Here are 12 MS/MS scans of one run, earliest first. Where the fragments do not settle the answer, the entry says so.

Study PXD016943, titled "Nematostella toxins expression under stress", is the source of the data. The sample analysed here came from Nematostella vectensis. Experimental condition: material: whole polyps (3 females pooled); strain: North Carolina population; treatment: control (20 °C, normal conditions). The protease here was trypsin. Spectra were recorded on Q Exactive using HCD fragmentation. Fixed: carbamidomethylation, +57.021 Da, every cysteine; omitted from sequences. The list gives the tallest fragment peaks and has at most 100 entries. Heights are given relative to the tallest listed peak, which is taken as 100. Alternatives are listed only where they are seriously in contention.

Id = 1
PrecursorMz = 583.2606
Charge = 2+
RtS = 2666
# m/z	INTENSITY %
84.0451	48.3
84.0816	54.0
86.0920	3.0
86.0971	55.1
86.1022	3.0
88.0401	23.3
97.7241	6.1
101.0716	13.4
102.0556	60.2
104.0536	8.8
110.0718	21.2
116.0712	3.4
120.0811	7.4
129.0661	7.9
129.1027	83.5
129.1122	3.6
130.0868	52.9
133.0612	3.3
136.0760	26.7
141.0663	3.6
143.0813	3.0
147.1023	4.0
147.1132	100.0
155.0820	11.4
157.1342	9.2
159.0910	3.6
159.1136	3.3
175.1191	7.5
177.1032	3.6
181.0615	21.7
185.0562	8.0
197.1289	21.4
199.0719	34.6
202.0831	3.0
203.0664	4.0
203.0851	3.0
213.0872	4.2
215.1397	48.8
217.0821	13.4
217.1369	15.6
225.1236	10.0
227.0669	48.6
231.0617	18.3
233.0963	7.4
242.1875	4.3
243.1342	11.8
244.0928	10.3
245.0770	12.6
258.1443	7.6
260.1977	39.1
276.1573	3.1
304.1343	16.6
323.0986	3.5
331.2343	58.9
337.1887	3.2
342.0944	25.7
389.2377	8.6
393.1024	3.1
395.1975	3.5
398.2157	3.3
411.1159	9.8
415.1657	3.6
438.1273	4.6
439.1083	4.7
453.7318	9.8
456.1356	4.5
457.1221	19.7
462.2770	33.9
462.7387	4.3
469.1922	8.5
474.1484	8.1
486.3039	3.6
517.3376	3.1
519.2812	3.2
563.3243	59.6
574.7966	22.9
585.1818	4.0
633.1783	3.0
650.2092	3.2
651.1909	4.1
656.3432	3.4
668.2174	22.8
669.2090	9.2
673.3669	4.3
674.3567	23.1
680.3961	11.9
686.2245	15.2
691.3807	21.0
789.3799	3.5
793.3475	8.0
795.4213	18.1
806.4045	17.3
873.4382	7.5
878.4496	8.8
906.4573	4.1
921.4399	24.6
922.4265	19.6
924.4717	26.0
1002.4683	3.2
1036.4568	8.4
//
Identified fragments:
- 147.1132: y1 +K
- 260.1977: y2 +L
- 331.2343: y3 +A
- 462.2770: y4 +M
- 563.3243: y5 +T
- 691.3807: y6 +Q
- 806.4045: y7 +D
- 921.4399: y8 +D
- 1036.4568: y9 +D
- 245.0770: b2 +ED
- 129.1027: y1-H2O
- 130.0868: y1-NH3
- 242.1875: y2-H2O
- 673.3669: y6-H2O
- 674.3567: y6-NH3
- 337.1887: y6-H2O++
- 789.3799: y7-NH3
- 395.1975: y7-NH3++
- 227.0669: b2-H2O
- 342.0944: b3-H2O
- 457.1221: b4-H2O
- 585.1818: b5-H2O
- 686.2245: b6-H2O
- 102.0556: a1
- 217.0821: a2
- 203.0664: internal DD-CO
- 203.0851: internal MA
- 231.0617: internal DD
- 233.0963: internal TM
- 244.0928: internal DQ
- 304.1343: internal TMA
- 474.1484: internal DDDQ
- 84.0451: imm. E-H2O
- 84.0816: imm. K-NH3
- 86.0971: imm. L/I
- 88.0401: imm. D
- 101.0716: imm. Q
- 104.0536: imm. M
Possible peptides:
1. EDDDQTMALK | 0.99
Mods: none; Calculated monoisotopic mass: 1164.4969 Da; Matched intensity: 64%

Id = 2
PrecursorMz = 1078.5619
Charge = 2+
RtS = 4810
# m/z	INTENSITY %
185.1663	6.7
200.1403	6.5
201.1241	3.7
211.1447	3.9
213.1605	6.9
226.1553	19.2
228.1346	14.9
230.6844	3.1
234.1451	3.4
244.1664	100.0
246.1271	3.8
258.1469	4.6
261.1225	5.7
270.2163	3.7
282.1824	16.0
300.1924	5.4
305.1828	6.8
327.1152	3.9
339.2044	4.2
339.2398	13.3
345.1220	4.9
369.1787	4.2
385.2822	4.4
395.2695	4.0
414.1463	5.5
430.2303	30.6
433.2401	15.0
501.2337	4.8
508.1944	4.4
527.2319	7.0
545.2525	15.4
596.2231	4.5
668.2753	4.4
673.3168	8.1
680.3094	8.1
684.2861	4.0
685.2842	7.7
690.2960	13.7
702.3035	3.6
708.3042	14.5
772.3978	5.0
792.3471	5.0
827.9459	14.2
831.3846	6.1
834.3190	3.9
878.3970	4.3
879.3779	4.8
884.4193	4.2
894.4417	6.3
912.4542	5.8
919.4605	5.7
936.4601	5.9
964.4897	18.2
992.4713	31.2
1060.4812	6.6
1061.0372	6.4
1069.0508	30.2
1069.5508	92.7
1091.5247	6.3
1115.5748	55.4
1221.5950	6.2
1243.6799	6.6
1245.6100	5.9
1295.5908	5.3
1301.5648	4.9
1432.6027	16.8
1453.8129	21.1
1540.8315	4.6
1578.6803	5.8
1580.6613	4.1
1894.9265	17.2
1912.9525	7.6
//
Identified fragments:
- 244.1664: y2 +PK
- 430.2303: y4 +GE
- 545.2525: y5 +D
- 673.3168: y6 +Q
- 772.3978: y7 +V
- 919.4605: y8 +F
- 1115.5748: y10 +PV
- 1243.6799: y11 +K
- 1453.8129: y13 +PL
- 1540.8315: y14 +S
- 827.9459: y15++ +N
- 964.4897: y18++ +GTD
- 228.1346: b2 +QV
- 501.2337: b5 +GTD
- 702.3035: b7 +NS
- 912.4542: b9 +PL
- 226.1553: y2-H2O
- 369.1787: b4-NH3
- 684.2861: b7-H2O
- 685.2842: b7-NH3
- 894.4417: b9-H2O
- 1894.9265: b18-NH3
- 200.1403: a2
- 1069.0508: p-H2O++
- 1069.5508: p-NH3++
- 211.1447: internal PL
- 258.1469: internal VGT
- 339.2398: internal PLK
Possible peptides:
1. QVGTDNSPLKPVFVQDGEPK via the M+1 peak | 0.99
Mods: none; Calculated monoisotopic mass: 2154.0957 Da; Matched intensity: 63%

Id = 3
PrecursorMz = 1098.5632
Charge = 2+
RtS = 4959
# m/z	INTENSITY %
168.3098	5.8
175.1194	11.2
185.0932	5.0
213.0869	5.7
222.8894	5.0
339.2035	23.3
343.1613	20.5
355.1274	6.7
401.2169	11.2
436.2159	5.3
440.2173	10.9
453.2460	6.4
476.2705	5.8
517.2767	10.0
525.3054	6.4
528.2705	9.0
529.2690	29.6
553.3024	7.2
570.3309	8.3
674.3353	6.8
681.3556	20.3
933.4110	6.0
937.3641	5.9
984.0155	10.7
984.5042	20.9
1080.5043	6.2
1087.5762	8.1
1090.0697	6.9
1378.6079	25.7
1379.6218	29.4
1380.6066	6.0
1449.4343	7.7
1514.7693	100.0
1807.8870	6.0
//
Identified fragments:
- 175.1194: y1 +R
- 401.2169: y3 +PE
- 674.3353: y5 +CL
- 1087.5762: y9
- 1514.7693: y13
- 984.0155: y17++
- 343.1613: b3 +LDN
- 440.2173: b4 +P
- 553.3024: b5 +I
- 681.3556: b6 +Q
- 525.3054: a5
- 185.0932: internal PS
- 339.2035: internal PIQ
- 453.2460: internal NPIQ
Possible peptides:
1. LDNPIQPSDKVNTVCLPER via the M+1 peak | 0.90
2. LDNPIQ(deam)PSDKVNTVCLPER | 0.10
Mods: only the fixed ones; Calculated monoisotopic mass: 2194.1052 Da; Matched intensity: 54%

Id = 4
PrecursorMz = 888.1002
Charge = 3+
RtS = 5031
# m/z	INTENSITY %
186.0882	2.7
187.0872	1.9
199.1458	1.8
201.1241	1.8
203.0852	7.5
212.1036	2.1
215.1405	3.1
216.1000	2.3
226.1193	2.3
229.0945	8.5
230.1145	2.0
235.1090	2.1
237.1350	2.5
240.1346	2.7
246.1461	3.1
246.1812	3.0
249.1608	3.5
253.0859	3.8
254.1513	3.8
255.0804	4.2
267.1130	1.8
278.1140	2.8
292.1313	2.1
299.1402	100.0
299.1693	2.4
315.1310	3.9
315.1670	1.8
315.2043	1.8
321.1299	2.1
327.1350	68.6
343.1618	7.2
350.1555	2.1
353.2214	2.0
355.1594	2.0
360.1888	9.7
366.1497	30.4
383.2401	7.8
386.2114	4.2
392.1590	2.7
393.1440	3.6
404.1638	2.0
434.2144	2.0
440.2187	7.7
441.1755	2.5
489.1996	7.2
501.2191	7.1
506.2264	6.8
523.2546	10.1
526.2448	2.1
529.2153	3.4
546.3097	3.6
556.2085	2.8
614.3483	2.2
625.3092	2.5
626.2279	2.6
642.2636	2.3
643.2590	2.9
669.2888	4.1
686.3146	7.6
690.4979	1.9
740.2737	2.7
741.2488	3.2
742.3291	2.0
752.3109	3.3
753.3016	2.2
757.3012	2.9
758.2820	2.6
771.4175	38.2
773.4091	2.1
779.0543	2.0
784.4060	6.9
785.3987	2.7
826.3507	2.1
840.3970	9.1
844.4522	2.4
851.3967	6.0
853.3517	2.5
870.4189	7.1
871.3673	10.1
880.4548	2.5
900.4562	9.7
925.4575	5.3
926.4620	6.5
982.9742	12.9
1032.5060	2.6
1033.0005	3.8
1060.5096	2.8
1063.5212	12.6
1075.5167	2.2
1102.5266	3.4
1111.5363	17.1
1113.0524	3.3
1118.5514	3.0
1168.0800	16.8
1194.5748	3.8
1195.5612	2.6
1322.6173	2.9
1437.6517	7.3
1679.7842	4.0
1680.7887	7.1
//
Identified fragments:
- 246.1812: y2 +VK
- 383.2401: y3 +H
- 546.3097: y4 +Y
- 771.4175: y6 +PQ
- 386.2114: y6++
- 900.4562: y7 +E
- 1063.5212: y8 +Y
- 1194.5748: y9 +M
- 1322.6173: y10 +Q
- 1437.6517: y11 +D
- 1679.7842: y13 +NK
- 840.3970: y13++
- 925.4575: y15++ +AV
- 982.9742: y16++ +D
- 1032.5060: y17++ +V
- 1111.5363: y19++ +GT
- 1168.0800: y20++ +L
- 779.0543: y20+++
- 327.1350: b2 +YY
- 440.2187: b3 +L
- 523.2546: y8-H2O++
- 1102.5266: y19-H2O++
- 299.1402: a2
- 201.1241: internal TV
- 226.1193: internal PQ
- 237.1350: internal HV
- 292.1313: internal QY
- 355.1594: internal EPQ
- 526.2448: internal PQYH
- 625.3092: internal PQYHV
- 1033.0005: y17++ iso1
- 1680.7887: y13 iso1
Possible peptides:
1. YYLGTVDAVNKDQMYEPQYHVK via the M+1 peak | 0.99
Mods: none; Calculated monoisotopic mass: 2660.2581 Da; Matched intensity: 58%

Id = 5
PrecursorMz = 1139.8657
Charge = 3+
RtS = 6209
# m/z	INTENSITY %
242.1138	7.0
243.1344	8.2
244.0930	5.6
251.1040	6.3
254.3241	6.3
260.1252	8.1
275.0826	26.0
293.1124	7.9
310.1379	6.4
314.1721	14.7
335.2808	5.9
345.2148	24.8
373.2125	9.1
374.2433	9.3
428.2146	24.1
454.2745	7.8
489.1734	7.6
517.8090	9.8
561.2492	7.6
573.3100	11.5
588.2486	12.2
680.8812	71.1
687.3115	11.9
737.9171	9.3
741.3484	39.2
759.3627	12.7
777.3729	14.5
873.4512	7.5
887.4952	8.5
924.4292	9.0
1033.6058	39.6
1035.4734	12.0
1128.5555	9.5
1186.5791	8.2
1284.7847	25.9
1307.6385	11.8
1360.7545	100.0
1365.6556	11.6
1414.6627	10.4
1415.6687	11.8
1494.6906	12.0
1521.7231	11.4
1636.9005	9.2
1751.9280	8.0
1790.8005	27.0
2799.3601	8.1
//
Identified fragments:
- 374.2433: y3 +NIK
- 1033.6058: y9
- 1360.7545: y12 +PTE
- 680.8812: y12++
- 1636.9005: y14 +YL
- 1751.9280: y15 +D
- 1128.5555: y20++
- 1307.6385: y23++ +NED
- 1414.6627: y25++ +VD
- 1494.6906: y26++ +C
- 314.1721: b3 +AEI
- 428.2146: b4 +N
- 588.2486: b5 +C
- 687.3115: b6 +V
- 573.3100: y10-NH3++
- 243.1344: internal EI
- 244.0930: internal NE
- 275.0826: internal NC
Possible peptides:
1. AEINCVDNEDGTCSVDYLPTEPGKYTINIK via the M+2 peak | 0.85
Mods: only the fixed ones; Calculated monoisotopic mass: 3414.5596 Da; Matched intensity: 54%

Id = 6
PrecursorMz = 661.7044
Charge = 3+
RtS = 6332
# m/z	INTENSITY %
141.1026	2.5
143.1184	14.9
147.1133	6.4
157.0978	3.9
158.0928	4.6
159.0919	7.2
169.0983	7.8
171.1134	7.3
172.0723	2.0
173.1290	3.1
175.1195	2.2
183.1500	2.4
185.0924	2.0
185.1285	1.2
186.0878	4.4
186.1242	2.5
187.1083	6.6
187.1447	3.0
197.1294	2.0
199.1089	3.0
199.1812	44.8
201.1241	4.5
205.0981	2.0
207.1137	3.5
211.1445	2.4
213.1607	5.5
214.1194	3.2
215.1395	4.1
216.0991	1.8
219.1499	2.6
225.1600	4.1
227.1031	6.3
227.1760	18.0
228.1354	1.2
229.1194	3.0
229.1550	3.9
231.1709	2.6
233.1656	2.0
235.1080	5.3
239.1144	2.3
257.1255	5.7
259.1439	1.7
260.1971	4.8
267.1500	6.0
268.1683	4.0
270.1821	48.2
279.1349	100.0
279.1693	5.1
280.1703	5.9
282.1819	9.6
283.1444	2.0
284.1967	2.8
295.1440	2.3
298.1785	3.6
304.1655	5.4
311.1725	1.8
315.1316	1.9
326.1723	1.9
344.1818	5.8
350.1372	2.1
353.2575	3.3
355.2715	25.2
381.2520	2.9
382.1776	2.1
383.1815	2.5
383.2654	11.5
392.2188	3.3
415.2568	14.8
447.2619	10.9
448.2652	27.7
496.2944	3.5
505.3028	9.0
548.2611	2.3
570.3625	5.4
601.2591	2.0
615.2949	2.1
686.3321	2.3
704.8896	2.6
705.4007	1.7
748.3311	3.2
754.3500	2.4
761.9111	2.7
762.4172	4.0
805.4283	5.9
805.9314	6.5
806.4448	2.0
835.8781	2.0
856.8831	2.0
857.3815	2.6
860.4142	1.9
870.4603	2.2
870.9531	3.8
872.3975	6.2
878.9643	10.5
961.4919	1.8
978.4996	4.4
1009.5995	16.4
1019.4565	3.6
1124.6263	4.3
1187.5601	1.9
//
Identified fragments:
- 147.1133: y1 +K
- 260.1971: y2 +L
- 570.3625: y6
- 1009.5995: y9 +PWR
- 505.3028: y9++
- 1124.6263: y10 +D
- 704.8896: y13++ +GNL
- 761.9111: y14++ +N
- 805.4283: y15++ +S
- 878.9643: y16++ +F
- 227.1760: b2 +II
- 448.2652: y8-NH3++
- 199.1812: a2
- 214.1194: internal GGV
- 270.1821: internal GVL
- 311.1725: internal PGGV
- 326.1723: internal LDP
- 159.0919: imm. W
- 762.4172: y14++ iso1
- 805.9314: y15++ iso1
Possible peptides:
1. IIFSNGNLDPWRPGGVLK | 0.99
Mods: none; Calculated monoisotopic mass: 1982.0738 Da; Matched intensity: 35%

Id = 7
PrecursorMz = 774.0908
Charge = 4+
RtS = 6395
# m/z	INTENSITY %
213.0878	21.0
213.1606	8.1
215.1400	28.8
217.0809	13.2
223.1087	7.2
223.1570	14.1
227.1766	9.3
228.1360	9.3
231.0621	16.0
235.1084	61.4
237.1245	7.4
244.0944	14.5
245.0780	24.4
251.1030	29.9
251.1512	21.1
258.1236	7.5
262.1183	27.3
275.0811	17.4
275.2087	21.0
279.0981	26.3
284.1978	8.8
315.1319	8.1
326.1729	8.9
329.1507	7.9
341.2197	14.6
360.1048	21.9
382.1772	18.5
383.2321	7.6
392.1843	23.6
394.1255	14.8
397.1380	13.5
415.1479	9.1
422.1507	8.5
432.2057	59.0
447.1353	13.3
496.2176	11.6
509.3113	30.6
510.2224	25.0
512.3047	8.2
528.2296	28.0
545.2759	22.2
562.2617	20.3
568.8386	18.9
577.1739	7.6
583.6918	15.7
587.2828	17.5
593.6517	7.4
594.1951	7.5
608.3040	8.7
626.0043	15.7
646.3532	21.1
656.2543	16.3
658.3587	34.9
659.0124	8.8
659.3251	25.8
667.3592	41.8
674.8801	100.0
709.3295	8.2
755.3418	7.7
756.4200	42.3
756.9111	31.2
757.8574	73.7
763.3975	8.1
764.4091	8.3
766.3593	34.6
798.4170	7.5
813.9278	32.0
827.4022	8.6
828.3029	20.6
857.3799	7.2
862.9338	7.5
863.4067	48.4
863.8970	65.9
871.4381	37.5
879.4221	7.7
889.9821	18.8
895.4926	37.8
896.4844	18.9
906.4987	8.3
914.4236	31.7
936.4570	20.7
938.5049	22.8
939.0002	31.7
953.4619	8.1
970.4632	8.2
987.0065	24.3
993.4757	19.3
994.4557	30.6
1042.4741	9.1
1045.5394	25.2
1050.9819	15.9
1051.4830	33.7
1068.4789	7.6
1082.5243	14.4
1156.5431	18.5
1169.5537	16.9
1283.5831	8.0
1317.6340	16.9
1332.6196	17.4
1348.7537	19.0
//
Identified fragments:
- 275.2087: y2 +KK
- 509.3113: y4 +AY
- 895.4926: y8
- 568.8386: y10++ +LK
- 1348.7537: y12 +PD
- 674.8801: y12++
- 756.4200: y13++ +Y
- 813.9278: y14++ +D
- 871.4381: y15++ +D
- 993.4757: y17++ +DE
- 1050.9819: y18++ +D
- 755.3418: y19+++ +Y
- 235.1084: b2 +SF
- 382.1772: b3 +F
- 496.2176: b4 +N
- 656.2543: b5 +C
- 828.3029: b7 +GD
- 862.9338: y15-NH3++
- 1042.4741: y18-NH3++
- 326.1729: internal PDL
- 360.1048: internal DDE
- 394.1255: internal DYD
- 422.1507: internal FNC
- 1051.4830: y18++ iso1
Possible peptides:
1. SFFNCGDYDDEDDYPDLKGTLDAYKK via the M+2 peak | 0.99
Mods: only the fixed ones; Calculated monoisotopic mass: 3090.3077 Da; Matched intensity: 30%

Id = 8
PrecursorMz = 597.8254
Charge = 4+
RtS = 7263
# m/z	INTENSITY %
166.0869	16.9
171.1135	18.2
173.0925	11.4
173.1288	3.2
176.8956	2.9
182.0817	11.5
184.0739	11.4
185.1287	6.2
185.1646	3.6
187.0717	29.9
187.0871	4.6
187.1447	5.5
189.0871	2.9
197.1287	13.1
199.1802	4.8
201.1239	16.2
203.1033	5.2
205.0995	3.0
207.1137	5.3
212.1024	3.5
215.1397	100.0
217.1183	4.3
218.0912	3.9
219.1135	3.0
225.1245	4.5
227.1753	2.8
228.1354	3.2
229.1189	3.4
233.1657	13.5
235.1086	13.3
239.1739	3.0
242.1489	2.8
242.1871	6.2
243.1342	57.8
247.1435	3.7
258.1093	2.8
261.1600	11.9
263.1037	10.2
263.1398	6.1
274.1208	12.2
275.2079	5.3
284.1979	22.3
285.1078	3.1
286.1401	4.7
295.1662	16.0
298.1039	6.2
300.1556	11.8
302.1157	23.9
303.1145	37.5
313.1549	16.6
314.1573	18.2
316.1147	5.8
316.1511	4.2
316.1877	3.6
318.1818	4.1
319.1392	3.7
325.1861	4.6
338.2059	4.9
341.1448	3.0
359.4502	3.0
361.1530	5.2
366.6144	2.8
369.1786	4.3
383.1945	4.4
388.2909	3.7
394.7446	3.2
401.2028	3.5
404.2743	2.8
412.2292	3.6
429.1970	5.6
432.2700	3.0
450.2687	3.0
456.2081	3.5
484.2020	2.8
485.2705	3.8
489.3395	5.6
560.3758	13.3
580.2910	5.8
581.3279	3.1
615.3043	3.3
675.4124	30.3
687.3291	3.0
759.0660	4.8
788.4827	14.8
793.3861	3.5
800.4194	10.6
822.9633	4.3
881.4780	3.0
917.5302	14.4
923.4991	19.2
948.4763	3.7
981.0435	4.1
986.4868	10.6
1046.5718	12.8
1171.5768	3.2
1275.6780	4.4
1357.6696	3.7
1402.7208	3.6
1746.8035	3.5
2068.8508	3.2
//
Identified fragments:
- 275.2079: y2 +KK
- 388.2909: y3 +L
- 489.3395: y4 +T
- 560.3758: y5 +A
- 338.2059: y6++ +D
- 788.4827: y7 +L
- 394.7446: y7++
- 917.5302: y8 +E
- 1046.5718: y9 +E
- 923.4991: y16++
- 243.1342: b2 +LE
- 300.1556: b3 +G
- 429.1970: b4 +E
- 450.2687: y8-H2O++
- 225.1245: b2-H2O
- 215.1397: a2
- 401.2028: a4
- 298.1039: internal EGE-H2O
- 316.1147: internal EGE
- 316.1511: internal ISD
- 485.2705: internal DLKQ
Possible peptides:
1. LEGEISDLKQDIEELDATLKK via the M+1 peak | 0.99
Mods: none; Calculated monoisotopic mass: 2386.2479 Da; Matched intensity: 34%

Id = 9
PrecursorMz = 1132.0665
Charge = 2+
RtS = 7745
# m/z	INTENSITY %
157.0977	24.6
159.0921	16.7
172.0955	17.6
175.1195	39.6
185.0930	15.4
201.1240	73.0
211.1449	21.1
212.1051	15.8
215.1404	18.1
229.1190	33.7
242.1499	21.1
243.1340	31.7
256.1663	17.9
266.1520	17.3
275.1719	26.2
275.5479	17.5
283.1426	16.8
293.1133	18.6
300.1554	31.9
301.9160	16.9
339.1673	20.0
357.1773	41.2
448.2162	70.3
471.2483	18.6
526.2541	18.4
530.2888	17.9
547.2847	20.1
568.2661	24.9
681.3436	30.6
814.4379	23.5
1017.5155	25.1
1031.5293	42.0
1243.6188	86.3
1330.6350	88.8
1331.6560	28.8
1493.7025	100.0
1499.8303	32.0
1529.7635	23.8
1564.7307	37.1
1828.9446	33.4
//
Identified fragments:
- 175.1195: y1 +R
- 448.2162: y4 +ASD
- 547.2847: y5 +V
- 1031.5293: y10
- 1243.6188: y12 +PD
- 1330.6350: y13 +S
- 1493.7025: y14 +Y
- 1564.7307: y15 +A
- 357.1773: b3 +QEV
- 339.1673: b3-H2O
- 568.2661: b5-NH3
- 681.3436: b6-NH3
- 157.0977: internal SP-CO
- 185.0930: internal SP
- 201.1240: internal EV-CO
- 229.1190: internal EV
- 242.1499: internal AVA
- 300.1554: internal DLA
- 159.0921: imm. W
Possible peptides:
1. QEVIDLAYSPDGGWLAVASDR via the M+1 peak | 0.90
Mods: none; Calculated monoisotopic mass: 2261.0964 Da; Matched intensity: 64%

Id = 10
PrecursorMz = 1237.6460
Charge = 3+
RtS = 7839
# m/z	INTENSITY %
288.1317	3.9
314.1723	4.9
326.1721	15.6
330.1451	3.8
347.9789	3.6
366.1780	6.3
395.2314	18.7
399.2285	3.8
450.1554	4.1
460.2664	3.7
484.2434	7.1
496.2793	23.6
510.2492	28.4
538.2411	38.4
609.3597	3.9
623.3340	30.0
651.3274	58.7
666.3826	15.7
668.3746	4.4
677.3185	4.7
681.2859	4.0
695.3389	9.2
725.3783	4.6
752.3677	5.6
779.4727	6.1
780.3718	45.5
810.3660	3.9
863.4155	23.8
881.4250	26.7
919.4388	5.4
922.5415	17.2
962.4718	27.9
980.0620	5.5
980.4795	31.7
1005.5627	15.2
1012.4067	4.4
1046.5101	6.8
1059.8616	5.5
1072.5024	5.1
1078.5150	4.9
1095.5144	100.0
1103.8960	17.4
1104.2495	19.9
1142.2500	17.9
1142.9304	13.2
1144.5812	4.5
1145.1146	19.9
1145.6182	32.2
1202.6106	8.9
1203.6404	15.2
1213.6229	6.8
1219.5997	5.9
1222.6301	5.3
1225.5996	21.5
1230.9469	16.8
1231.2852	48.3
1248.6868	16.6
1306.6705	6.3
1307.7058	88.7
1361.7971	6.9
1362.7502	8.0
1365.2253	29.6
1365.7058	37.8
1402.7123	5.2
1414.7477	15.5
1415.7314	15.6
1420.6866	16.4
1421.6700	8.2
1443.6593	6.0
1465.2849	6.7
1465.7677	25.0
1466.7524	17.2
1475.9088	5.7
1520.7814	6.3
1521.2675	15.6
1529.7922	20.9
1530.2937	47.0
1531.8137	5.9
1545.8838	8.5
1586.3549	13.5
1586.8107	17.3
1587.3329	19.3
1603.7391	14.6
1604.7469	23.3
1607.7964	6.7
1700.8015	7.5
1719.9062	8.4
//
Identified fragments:
- 395.2314: y3 +FTK
- 496.2793: y4 +T
- 609.3597: y5 +I
- 666.3826: y6 +G
- 779.4727: y7 +L
- 1005.5627: y9 +PE
- 1248.6868: y11 +SR
- 1361.7971: y12 +L
- 1545.8838: y14 +AL
- 922.5415: y17++ +ANL
- 980.0620: y18++ +D
- 1145.1146: y21++ +SQD
- 1202.6106: y22++ +D
- 1307.7058: y24++ +PL
- 1365.2253: y25++ +D
- 1414.7477: y26++ +V
- 1465.2849: y27++ +T
- 1529.7922: y28++ +E
- 1586.3549: y29++ +L
- 538.2411: b4
- 651.3274: b5 +L
- 326.1721: b5++
- 780.3718: b6 +E
- 881.4250: b7 +T
- 980.4795: b8 +V
- 1095.5144: b9 +D
- 1420.6866: b12 +PLD
- 1520.7814: y28-H2O++
- 1521.2675: y28-NH3++
- 863.4155: b7-H2O
- 962.4718: b8-H2O
- 510.2492: a4
- 623.3340: a5
- 1230.9469: p-H2O+++
- 1231.2852: p-NH3+++
- 366.1780: internal DHL
- 1145.6182: y21++ iso1
- 1530.2937: y28++ iso1
Possible peptides:
1. VWDHLETVDPLDSQDDANLALLSRPELGITFTK via the M+2 peak | 0.99
Mods: none; Calculated monoisotopic mass: 3707.8683 Da; Matched intensity: 67%

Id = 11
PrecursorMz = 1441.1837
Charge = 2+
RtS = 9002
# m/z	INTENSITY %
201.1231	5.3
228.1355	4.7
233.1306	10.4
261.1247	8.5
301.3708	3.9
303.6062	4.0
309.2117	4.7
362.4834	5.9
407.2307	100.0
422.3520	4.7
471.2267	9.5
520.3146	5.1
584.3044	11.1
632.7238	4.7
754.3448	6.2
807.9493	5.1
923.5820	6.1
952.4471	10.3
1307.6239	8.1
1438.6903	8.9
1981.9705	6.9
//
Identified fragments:
- 407.2307: y3 +PYK
- 520.3146: y4 +I
- 1307.6239: y11
- 1438.6903: y12 +M
- 1981.9705: y17
- 471.2267: b4
- 584.3044: b5 +L
- 201.1231: a2
- 228.1355: internal NL
- 233.1306: internal PY-CO
- 261.1247: internal PY
Possible peptides:
1. DLQNLEDASDDLLMVDDESELIPYK via the M+1 peak | 0.90
Mods: none; Calculated monoisotopic mass: 2879.3270 Da; Matched intensity: 76%

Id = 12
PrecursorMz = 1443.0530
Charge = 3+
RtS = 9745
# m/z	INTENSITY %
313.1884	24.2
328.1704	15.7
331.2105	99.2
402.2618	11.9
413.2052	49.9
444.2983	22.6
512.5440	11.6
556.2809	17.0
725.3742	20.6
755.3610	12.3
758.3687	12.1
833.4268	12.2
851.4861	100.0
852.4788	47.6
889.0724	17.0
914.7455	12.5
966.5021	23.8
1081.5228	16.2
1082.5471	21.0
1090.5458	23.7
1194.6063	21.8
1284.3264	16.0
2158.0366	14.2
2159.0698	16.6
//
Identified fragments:
- 331.2105: y3 +GVR
- 444.2983: y4 +I
- 851.4861: y7 +PFY
- 966.5021: y8 +D
- 1081.5228: y9 +D
- 1194.6063: y10 +L
- 328.1704: internal PVM
- 556.2809: internal PVMID
Possible peptides:
1. LALYTVCGGIDPEGCLPVMIDVGTNNEELLDDPFYIGVR via the M+2 peak | 0.55